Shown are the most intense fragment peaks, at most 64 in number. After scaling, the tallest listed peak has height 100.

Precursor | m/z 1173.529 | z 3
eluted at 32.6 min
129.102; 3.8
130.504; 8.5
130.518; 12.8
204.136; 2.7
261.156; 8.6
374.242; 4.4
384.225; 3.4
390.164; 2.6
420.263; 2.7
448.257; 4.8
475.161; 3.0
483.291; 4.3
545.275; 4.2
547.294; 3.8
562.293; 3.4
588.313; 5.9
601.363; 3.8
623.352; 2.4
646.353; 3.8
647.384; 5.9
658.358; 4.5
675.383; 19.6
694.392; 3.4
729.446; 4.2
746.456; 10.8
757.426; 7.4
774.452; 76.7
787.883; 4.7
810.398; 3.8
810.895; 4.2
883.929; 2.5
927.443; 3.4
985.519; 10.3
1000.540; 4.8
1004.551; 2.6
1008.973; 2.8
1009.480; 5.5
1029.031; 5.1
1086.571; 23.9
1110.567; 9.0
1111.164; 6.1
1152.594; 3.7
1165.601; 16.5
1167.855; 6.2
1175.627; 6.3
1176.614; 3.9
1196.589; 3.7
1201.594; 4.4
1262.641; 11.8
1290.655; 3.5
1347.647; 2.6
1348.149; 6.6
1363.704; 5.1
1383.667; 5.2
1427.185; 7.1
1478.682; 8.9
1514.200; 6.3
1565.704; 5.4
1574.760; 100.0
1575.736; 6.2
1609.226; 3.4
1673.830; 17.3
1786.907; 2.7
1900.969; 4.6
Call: STNSCACSASTDKFVYSFGGGSADGNGSMKNLLGGK, 90%
Formula: C145H228N42O54S3; Bonds covered: 13 of 35; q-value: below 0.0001; Source protein: Pyruvate, phosphate dikinase (Amuc_1974, B2UNS1); Protein positions: 2-37; Neutral mass: 3517.565 Da; Order not fixed by the main ion series: S1-S4, C5-A9, S10-V15, G19-A23, G25-N26, G27-K30, N31-L32, G35-K36
Peak annotations:
129.102; 3.8 <y1-H2O>
130.504; 8.5 <?>
130.518; 12.8 <?>
204.136; 2.7 <y2>
261.156; 8.6 <y3>
374.242; 4.4 <y4>
384.225; 3.4 <?>
390.164; 2.6 <b4>
420.263; 2.7 <?>
448.257; 4.8 <?>
475.161; 3.0 <b5-H2O>
483.291; 4.3 <?>
545.275; 4.2 <?>
547.294; 3.8 <?>
562.293; 3.4 <?>
588.313; 5.9 <y12²⁺>
601.363; 3.8 <y6>
623.352; 2.4 <?>
646.353; 3.8 <?>
647.384; 5.9 <?>
658.358; 4.5 <?>
675.383; 19.6 <?>
694.392; 3.4 <?>
729.446; 4.2 <?>
746.456; 10.8 <?>
757.426; 7.4 <?>
774.452; 76.7 <?>
787.883; 4.7 <?>
810.398; 3.8 <y18²⁺>
810.895; 4.2 <y18²⁺ 13C>
883.929; 2.5 <y19²⁺>
927.443; 3.4 <y20²⁺>
985.519; 10.3 <?>
1000.540; 4.8 <?>
1004.551; 2.6 <y10>
1008.973; 2.8 <y21²⁺>
1009.480; 5.5 <y21²⁺ 13C>
1029.031; 5.1 <?>
1086.571; 23.9 <?>
1110.567; 9.0 <?>
1111.164; 6.1 <?>
1152.594; 3.7 <?>
1165.601; 16.5 <?>
1167.855; 6.2 <p-NH3³⁺>
1175.627; 6.3 <y12>
1176.614; 3.9 <?>
1196.589; 3.7 <?>
1201.594; 4.4 <?>
1262.641; 11.8 <?>
1290.655; 3.5 <y13>
1347.647; 2.6 <y27²⁺>
1348.149; 6.6 <y27²⁺ 13C>
1363.704; 5.1 <?>
1383.667; 5.2 <?>
1427.185; 7.1 <?>
1478.682; 8.9 <?>
1514.200; 6.3 <?>
1565.704; 5.4 <?>
1574.760; 100.0 <?>
1575.736; 6.2 <?>
1609.226; 3.4 <?>
1673.830; 17.3 <?>
1786.907; 2.7 <?>
1900.969; 4.6 <?>

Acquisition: Source organism: Akkermansia muciniphila ATCC BAA-835. The peptides result from digestion with trypsin. Fragmentation: HCD; instrument: Orbitrap Exploris 480.